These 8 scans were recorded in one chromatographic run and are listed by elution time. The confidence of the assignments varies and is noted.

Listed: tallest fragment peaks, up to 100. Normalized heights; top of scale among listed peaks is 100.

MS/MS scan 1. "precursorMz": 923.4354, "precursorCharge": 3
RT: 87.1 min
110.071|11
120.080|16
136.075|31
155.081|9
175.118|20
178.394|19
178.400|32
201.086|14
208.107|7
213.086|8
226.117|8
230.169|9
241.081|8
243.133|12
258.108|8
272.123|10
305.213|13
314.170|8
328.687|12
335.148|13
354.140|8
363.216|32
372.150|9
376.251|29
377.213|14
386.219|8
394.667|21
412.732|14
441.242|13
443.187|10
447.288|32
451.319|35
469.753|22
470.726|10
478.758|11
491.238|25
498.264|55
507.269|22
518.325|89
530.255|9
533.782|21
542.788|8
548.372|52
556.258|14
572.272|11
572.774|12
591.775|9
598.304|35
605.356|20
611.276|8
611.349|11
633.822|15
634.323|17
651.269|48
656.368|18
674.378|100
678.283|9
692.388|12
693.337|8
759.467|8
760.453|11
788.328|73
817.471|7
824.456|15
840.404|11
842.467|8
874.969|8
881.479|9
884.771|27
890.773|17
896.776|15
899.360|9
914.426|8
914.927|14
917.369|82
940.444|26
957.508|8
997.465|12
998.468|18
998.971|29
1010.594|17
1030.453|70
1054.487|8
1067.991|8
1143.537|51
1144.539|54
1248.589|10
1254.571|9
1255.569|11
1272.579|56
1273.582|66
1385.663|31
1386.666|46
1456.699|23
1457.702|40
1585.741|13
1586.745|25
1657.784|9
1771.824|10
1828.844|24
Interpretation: none found

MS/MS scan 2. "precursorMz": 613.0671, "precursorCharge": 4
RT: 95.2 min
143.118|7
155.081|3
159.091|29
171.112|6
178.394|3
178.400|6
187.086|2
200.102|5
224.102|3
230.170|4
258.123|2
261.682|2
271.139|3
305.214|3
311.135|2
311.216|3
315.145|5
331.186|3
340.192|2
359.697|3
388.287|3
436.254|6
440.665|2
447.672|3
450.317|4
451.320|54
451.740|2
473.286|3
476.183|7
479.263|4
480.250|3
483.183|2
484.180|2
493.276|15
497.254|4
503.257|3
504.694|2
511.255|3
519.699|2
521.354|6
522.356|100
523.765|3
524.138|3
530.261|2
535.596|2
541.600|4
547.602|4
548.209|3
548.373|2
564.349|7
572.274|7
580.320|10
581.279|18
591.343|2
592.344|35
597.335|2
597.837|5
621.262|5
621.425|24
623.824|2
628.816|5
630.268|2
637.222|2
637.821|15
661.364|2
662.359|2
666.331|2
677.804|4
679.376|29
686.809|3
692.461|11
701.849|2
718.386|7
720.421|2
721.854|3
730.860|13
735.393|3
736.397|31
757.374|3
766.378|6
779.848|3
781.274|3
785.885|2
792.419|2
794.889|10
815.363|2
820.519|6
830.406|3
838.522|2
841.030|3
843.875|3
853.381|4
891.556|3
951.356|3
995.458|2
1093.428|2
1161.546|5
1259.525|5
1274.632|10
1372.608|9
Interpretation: [TMTpro]-MGVSGPS[Phospho]GSDLWAGAAVAK[TMTpro] (very likely, 95%)
From protein: PAS domain-containing serine/threonine-protein kinase (PASK, Q96RG2); Protein's organism: Homo sapiens; Order not shown by the fragments: P6-D10, G14-A15
What each peak is: 522.36: y_2 | 451.32: y_1 | 592.34: b_3 | 736.40: b_5 | 679.38: b_4 | 159.09: imm(W) | 621.43: y_3 | 493.28: b_2 | 692.46: y_4 | 1274.63: b_11-H3PO4 | 1372.61: b_11 | 143.12: int. AV-CO | 564.35: a_3 | 718.39: b_5-H2O | 436.25: b_1 | 171.11: int. AV | 820.52: y_6 | 1259.53: b_10 | 315.15: int. WAG | 200.10: int. AGA | 1161.55: b_10-H3PO4 | 155.08: int. GP | 305.21: tag ion | 271.14: int. AGAA | 891.56: y_7 | 524.14: int. PS[Phospho]GSD | 311.22: y_3++ | 661.36: b_4-H2O | 637.22: int. PS[Phospho]GSDL | 258.12: int. WA | 261.68: y_2++

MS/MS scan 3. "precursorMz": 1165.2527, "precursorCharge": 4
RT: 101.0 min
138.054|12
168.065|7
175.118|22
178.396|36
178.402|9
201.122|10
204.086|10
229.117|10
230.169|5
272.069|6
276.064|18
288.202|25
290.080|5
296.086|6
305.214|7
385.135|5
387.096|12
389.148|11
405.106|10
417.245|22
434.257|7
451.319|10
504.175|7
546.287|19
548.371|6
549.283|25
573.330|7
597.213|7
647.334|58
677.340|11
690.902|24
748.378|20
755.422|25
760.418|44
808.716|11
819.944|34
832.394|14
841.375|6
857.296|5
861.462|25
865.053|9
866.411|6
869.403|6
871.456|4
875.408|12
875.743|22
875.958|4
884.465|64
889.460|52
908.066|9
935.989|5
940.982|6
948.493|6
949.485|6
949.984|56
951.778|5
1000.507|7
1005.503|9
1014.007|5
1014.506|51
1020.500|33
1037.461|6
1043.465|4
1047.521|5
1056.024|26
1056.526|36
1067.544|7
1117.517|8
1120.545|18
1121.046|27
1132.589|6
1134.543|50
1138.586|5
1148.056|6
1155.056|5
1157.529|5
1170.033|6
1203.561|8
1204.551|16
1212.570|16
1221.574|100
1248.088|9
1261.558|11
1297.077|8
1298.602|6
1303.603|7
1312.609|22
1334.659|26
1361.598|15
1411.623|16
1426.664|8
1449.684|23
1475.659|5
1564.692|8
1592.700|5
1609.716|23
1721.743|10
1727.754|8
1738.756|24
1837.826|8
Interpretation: [TMTpro]-EDQALSK[TMTpro]EEEMET[Phospho]ES[Phospho]DAEVEC[Carbamidomethyl]DLSNMEITEELR with an M+1 precursor (near certain, 99%)
From protein: Gem-associated protein 8 (GEMIN8, Q9NWZ8); Protein's organism: Homo sapiens; Order not shown by the fragments: T13-E18
What each peak is: 1221.57: y_10 | 884.47: b_10++ | 647.33: y_5 | 949.98: b_11++ | 889.46: y_7 | 1014.51: b_12++ | 1134.54: y_9 | 760.42: y_6 | 1056.53: b_13-H3PO4++ iso1 | 819.94: b_9++ | 1020.50: y_8 | 1121.05: b_14-H3PO4++ iso1 | 1334.66: y_11 | 1056.02: b_13-H3PO4++ | 861.46: b_5 | 549.28: b_2 | 288.20: y_2 | 755.42: b_8++ | 1738.76: y_14 | 690.90: b_7++ | 1609.72: y_13 | 1449.68: y_12 | 175.12: y_1 | 417.25: y_3 | 748.38: b_4 | 546.29: y_4 | 276.06: int. C[Carbamidomethyl]D | 1120.55: b_14-H3PO4++ | 1204.55: y_10-NH3 | 1361.60: b_18-H3PO4++ | 387.10: int. EC[Carbamidomethyl]D-H2O | 1261.56: b_16-H3PO4++ | 677.34: b_3 | 389.15: int. VEC[Carbamidomethyl] | 1721.74: y_14-NH3 | 405.11: int. EC[Carbamidomethyl]D | 201.12: int. LS | 229.12: int. EV | 1005.50: b_12-H2O++ | 1117.52: y_9-NH3 | 1297.08: b_17-H3PO4++ | 1837.83: y_15 | 1203.56: y_10-H2O | 434.26: b_1 | 504.18: int. VEC[Carbamidomethyl]D | 305.21: tag ion | 272.07: int. EC[Carbamidomethyl]-H2O | 940.98: b_11-H2O++ | 948.49: b_6 | 1592.70: y_13-NH3 | 1475.66: b_20-H3PO4++ | 290.08: int. EC[Carbamidomethyl] | 875.96: b_10-NH3++ | 871.46: y_7-H2O

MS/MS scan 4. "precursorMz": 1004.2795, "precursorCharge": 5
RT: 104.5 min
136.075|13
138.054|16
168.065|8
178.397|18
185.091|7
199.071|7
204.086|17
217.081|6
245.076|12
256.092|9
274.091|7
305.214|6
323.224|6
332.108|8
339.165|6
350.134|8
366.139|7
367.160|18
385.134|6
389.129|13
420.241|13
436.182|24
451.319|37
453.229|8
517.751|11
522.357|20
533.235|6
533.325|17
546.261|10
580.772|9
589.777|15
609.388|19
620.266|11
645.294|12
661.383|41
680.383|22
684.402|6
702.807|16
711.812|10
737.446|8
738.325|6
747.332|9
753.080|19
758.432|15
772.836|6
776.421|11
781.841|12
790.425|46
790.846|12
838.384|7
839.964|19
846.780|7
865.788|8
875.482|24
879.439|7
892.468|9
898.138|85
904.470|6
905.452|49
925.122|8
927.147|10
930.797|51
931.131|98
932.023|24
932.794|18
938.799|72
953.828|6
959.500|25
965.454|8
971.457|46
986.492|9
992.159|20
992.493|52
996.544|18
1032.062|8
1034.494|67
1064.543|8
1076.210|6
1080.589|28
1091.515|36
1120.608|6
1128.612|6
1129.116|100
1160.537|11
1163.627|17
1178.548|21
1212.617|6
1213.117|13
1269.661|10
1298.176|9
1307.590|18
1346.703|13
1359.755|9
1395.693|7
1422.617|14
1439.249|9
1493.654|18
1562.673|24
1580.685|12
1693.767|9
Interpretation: [TMTpro]-DLQEDEGSEDASLYGEPSPGPDS[Phospho]PPAELAYRPPLWEQSAK[TMTpro] with an M+1 precursor (near certain, 99%)
From protein: Spermatogenesis-associated protein 2-like protein (SPATA2L, Q8IUW3); Protein's organism: Homo sapiens; Order not shown by the fragments: Y14-E16, P17-S18, P19-G20, P21-D22, P32-E36
What each peak is: 1129.12: y_17++ | 931.13: y_22+++ iso1 | 1034.49: b_6 | 992.49: y_24+++ iso1 | 930.80: y_22+++ | 905.45: b_5 | 790.43: b_4 | 661.38: b_3 | 451.32: y_1 | 1091.52: b_7 | 1080.59: y_16++ | 1562.67: b_12-H2O | 932.02: y_13++ | 875.48: y_12++ | 680.38: y_9++ | 1178.55: b_8 | 992.16: y_24+++ | 522.36: y_2 | 753.08: y_17+++ | 609.39: y_3 | 839.96: y_11++ | 367.16: int. PGPD | 1307.59: b_9 | 1493.65: b_11 | 996.54: y_14++ | 533.33: b_2 | 1163.63: y_18-H3PO4++ | 758.43: y_10++ | 1422.62: b_10 | 420.24: b_1 | 1213.12: y_18++ iso1 | 136.08: imm(Y) | 389.13: int. DEGS | 1346.70: y_22-H3PO4++ | 1580.69: b_12 | 245.08: int. ED | 1160.54: b_8-H2O | 1269.66: y_20-H3PO4++ | 1359.76: y_9 | 1298.18: y_21-H3PO4++ | 1693.77: b_13 | 332.11: int. SED | 737.45: y_4 | 350.13: int. YGE | 1032.06: y_15++ | 199.07: int. SE-H2O | 1395.69: y_22++ | 185.09: int. PS | 879.44: y_20+++ | 217.08: int. SE | 1212.62: y_18++ | 339.17: int. PSPG | 1120.61: y_17-NH3++ | 305.21: tag ion

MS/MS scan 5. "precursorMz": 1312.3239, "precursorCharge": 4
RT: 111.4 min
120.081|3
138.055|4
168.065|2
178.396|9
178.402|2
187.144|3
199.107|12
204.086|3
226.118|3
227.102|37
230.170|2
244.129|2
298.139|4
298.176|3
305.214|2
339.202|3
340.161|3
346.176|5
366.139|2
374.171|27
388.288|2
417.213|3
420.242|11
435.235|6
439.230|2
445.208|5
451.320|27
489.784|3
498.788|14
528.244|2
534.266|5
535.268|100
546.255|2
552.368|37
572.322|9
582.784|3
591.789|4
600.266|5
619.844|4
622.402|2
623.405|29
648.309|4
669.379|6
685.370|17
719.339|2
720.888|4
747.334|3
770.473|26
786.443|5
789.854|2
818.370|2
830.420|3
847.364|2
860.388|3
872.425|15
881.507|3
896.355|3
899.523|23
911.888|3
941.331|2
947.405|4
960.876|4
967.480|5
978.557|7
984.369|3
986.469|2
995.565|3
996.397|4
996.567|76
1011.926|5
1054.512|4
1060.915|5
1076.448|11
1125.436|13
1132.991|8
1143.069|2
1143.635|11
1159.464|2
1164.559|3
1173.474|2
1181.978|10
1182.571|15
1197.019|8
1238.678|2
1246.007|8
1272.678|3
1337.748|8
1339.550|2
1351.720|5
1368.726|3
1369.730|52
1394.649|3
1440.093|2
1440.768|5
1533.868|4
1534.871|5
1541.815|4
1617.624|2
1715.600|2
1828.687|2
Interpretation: [TMTpro]-DDPPTHSQPDS[Phospho]DDEAEEIQWS[Phospho]DDENTATLTAPEFPEFATK[TMTpro] with an M+2 precursor (toss-up, 40%); alternatively [TMTpro]-DDPPTHSQPDS[Phospho]DDEAEEIQWSDDENT[Phospho]ATLTAPEFPEFATK[TMTpro] with an M+2 precursor (long shot, 30%); alternatively [TMTpro]-DDPPTHSQPDS[Phospho]DDEAEEIQWSDDENTAT[Phospho]LTAPEFPEFATK[TMTpro] with an M+2 precursor (long shot, 25%)
From protein: Translation initiation factor eIF2 assembly protein (CDC123, O75794); Protein's organism: Homo sapiens
What each peak is, taking the likeliest candidate: 535.27: b_2 | 996.57: y_6 | 1369.73: y_9 | 552.37: y_2 | 227.10: int. PE | 623.41: y_3 | 374.17: int. PEF | 451.32: y_1 | 770.47: y_4 | 899.52: y_5 | 685.37: y_9++ | 1182.57: b_8 | 498.79: y_6++ | 1125.44: b_17++ | 199.11: int. PT | 1143.64: y_7 | 1076.45: b_17-H3PO4++ | 420.24: b_1 | 1181.98: b_18++ | 572.32: y_7++ | 1197.02: b_19-H3PO4++ | 1246.01: b_19++ | 1132.99: b_18-H3PO4++ | 978.56: y_6-H2O | 445.21: int. APEF | 1440.77: y_10 | 1011.93: b_16-H3PO4++ | 1060.92: b_16++ | 967.48: b_6 | 600.27: int. PEFPE | 1351.72: y_9-H2O | 591.79: b_8++ | 960.88: b_14++ | 1541.82: y_11 | 648.31: int. PPTHSQ | 996.40: b_15++ | 720.89: y_10++ | 1054.51: b_7 | 947.41: b_15-H3PO4++ | 298.14: int. APE | 1164.56: b_8-H2O | 226.12: int. QP | 881.51: y_5-H2O | 582.78: b_8-H2O++ | 896.36: b_13++ | 1394.65: b_10 | 489.78: y_6-H2O++ | 1272.68: y_8 | 120.08: imm(F) | 747.33: int. PEFPEF | 830.42: b_5 | 911.89: b_14-H3PO4++ | 847.36: b_13-H3PO4++ | 1173.47: b_18-NH3++ | 789.85: b_12-H3PO4++ | 305.21: tag ion | 546.26: int. PEFAT

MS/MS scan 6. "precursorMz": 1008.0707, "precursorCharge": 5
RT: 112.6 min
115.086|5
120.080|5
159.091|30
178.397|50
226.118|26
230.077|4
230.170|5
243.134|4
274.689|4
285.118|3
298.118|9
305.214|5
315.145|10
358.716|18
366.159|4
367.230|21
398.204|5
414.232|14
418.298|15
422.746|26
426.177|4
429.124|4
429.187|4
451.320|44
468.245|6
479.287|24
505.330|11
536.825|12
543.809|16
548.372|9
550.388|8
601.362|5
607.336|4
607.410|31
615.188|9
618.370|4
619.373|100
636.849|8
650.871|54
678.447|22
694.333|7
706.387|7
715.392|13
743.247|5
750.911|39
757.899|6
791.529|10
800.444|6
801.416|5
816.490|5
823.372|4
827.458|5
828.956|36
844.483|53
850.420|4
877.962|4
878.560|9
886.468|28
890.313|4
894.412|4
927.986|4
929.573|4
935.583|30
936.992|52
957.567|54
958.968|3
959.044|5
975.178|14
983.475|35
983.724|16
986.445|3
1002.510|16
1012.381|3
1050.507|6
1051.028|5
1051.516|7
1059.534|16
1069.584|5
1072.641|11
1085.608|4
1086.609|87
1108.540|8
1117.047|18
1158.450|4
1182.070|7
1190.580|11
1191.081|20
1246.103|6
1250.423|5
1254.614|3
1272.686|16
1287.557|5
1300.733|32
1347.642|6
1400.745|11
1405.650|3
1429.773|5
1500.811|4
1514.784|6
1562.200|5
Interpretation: [TMTpro]-LSNPQIEWQNSTIDS[Phospho]EDGEQFDNMTDGVAEPMHGSLAGVK[TMTpro] with an M+1 precursor (likely, 65%); alternatively [TMTpro]-LSNPQIEWQNST[Phospho]IDSEDGEQFDNMTDGVAEPMHGSLAGVK[TMTpro] with an M+1 precursor (long shot, 25%); alternatively [TMTpro]-LSNPQIEWQNS[Phospho]TIDSEDGEQFDNMTDGVAEPMHGSLAGVK[TMTpro] with an M+1 precursor (long shot, 10%)
From protein: Activity-dependent neuroprotector homeobox protein (ADNP, Q9H2P0); Protein's organism: Homo sapiens
What each peak is, taking the likeliest candidate: 619.37: b_3 | 1086.61: b_7 | 957.57: b_6 | 650.87: y_10++ | 844.48: b_5 | 936.99: y_16++ | 451.32: y_1 | 750.91: y_12++ | 828.96: y_14++ | 1300.73: y_10 | 607.41: y_3 | 159.09: imm(W) | 935.58: y_7 | 886.47: y_15++ | 226.12: int. PQ | 678.45: y_4 | 1191.08: y_20++ iso1 | 1117.05: y_19++ | 1059.53: y_18++ | 1272.69: b_8 | 1002.51: y_17++ | 418.30: b_1 | 715.39: y_11++ | 536.83: y_8++ | 1400.75: b_9 | 1190.58: y_20++ | 505.33: b_2 | 1072.64: y_8 | 315.15: int. WQ | 791.53: y_5 | 878.56: y_6 | 1108.54: y_19-NH3++ | 550.39: y_2 | 706.39: y_11-H2O++ | 1182.07: y_20-NH3++ | 1514.78: b_10 | 1347.64: y_23++ | 468.25: int. PQIE | 800.44: y_13++ | 1246.10: y_21-NH3++ | 1051.03: y_18-NH3++ | 120.08: imm(F) | 601.36: b_3-H2O | 1429.77: y_11 | 1069.58: b_7-NH3 | 816.49: a_5 | 305.21: tag ion | 827.46: b_5-NH3 | 1500.81: y_12 | 366.16: int. PMH | 929.57: a_6 | 927.99: y_16-H2O++ | 230.08: int. DN | 429.19: int. WQN | 877.96: y_15-NH3++ | 243.13: int. IE | 1254.61: y_21++

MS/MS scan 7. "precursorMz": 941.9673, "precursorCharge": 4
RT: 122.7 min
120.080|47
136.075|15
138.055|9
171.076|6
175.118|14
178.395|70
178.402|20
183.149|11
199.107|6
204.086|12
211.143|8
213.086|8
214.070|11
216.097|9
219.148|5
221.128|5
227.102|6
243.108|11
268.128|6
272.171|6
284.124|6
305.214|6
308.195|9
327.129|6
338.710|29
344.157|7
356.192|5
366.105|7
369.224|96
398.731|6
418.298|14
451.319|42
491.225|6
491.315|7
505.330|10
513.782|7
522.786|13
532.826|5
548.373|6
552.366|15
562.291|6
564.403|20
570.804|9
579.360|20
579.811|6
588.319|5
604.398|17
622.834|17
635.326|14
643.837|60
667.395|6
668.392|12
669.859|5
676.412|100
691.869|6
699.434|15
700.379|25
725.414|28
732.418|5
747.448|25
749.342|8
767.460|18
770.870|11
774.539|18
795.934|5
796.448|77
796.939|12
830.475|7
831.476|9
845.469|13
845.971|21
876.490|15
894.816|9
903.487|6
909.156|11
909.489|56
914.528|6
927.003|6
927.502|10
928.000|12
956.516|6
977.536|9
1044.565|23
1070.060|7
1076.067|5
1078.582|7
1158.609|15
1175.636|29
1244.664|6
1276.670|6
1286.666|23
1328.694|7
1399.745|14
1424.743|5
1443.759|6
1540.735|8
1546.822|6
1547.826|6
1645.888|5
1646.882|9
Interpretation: [TMTpro]-LSYGAFTNQIFVSTSTDSPTS[Phospho]PTTEAPPLPPR with an M+1 precursor (near certain, 98%)
From protein: Arf-GAP with SH3 domain, ANK repeat and PH domain-containing protein 1 (ASAP1, Q9ULH1); Protein's organism: Homo sapiens; Order not shown by the fragments: F6-T7, S13-S18, P19-S21, P28-L29
What each peak is: 676.41: y_6 | 369.22: y_3 | 796.45: b_5 | 120.08: imm(F) | 1175.64: y_11 | 338.71: y_6++ | 725.41: b_4 | 747.45: y_7 | 1286.67: b_9 | 1044.57: b_7 | 579.36: y_5 | 622.83: y_12-H3PO4++ | 136.08: imm(Y) | 1158.61: b_8 | 876.49: y_8 | 175.12: y_1 | 1399.75: b_10 | 418.30: b_1 | 668.39: b_3 | 243.11: int. NQ | 183.15: int. PL-CO | 770.87: y_14++ | 505.33: b_2 | 977.54: y_9 | 308.20: int. PPL | 1646.88: b_12 iso1 | 216.10: int. TN | 211.14: int. PL | 1540.74: y_14 | 1078.58: y_10 | 344.16: int. TNQ | 366.11: int. PTS[Phospho] | 1547.83: b_11 iso1 | 199.11: int. PT | 1546.82: b_11 | 1244.66: y_12-H3PO4 | 579.81: y_11-NH3++ | 305.21: tag ion | 491.23: int. FTNQ | 272.17: y_2 | 356.19: int. NQI | 588.32: y_11++ | 1645.89: b_12

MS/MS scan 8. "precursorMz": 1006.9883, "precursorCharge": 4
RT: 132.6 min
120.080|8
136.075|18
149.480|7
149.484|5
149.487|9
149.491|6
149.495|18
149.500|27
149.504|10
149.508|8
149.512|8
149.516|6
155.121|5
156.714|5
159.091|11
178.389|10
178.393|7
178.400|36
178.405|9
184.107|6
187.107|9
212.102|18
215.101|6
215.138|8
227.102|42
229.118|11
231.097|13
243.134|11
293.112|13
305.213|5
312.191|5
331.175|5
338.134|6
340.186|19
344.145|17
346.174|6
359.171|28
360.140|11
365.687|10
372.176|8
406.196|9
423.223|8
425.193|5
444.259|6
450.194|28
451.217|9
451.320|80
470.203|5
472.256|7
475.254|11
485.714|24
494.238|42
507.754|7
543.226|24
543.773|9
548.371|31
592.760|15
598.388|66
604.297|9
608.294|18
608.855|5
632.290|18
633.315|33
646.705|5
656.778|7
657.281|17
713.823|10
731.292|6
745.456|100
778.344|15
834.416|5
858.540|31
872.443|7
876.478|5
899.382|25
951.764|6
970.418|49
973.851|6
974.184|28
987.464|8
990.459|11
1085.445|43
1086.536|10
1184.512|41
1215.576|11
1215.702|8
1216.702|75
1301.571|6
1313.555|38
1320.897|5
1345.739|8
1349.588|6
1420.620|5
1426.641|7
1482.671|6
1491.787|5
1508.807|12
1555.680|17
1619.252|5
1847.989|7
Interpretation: [TMTpro]-GSDS[Phospho]PAADVEIEYVTEEPEIYEPNFIFFK[TMTpro] with an M+1 precursor (very likely, 85%); alternatively [TMTpro]-GS[Phospho]DSPAADVEIEYVTEEPEIYEPNFIFFK[TMTpro] with an M+1 precursor (long shot, 15%)
From protein: Splicing factor 3B subunit 2 (SF3B2, Q13435); Protein's organism: Homo sapiens; Order not shown by the fragments: G1-S4, P5-A6, Y13-E17, P18-I20, P23-F25
What each peak is, taking the likeliest candidate: 745.46: y_3 | 451.32: y_1 | 1216.70: y_7 | 598.39: y_2 | 970.42: b_7 | 1085.45: b_8 | 227.10: int. EP | 1184.51: b_9 | 1313.56: b_10 | 633.32: b_4-H3PO4 | 858.54: y_4 | 359.17: int. PNF | 899.38: b_6 | 340.19: int. PEI | 632.29: int. PEIYE | 212.10: int. PN | 136.08: imm(Y) | 344.15: int. DVE | 1555.68: b_12 | 293.11: int. EY | 231.10: int. TE | 1508.81: y_9 | 360.14: int. TEE | 1215.58: b_10-H3PO4 | 229.12: int. VE | 243.13: int. EI | 1086.54: b_9-H3PO4 | 406.20: int. IEY | 187.11: int. DV-CO | 372.18: int. EIE | 1345.74: y_8 | 987.46: b_8-H3PO4 | 120.08: imm(F) | 215.14: int. EI-CO | 872.44: b_7-H3PO4 | 1847.99: y_12 | 1426.64: b_11 | 472.26: int. PNFI | 215.10: int. DV | 731.29: b_4 | 184.11: int. PN-CO | 608.86: y_7++ | 1491.79: y_9-NH3 | 305.21: tag ion

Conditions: Material from Homo sapiens was analysed. Sample details: extract: phosphopeptide enrichment (Fe-NTA). Protease: trypsin. Mass spectrometer: Orbitrap Fusion Lumos. Fragmentation method: HCD.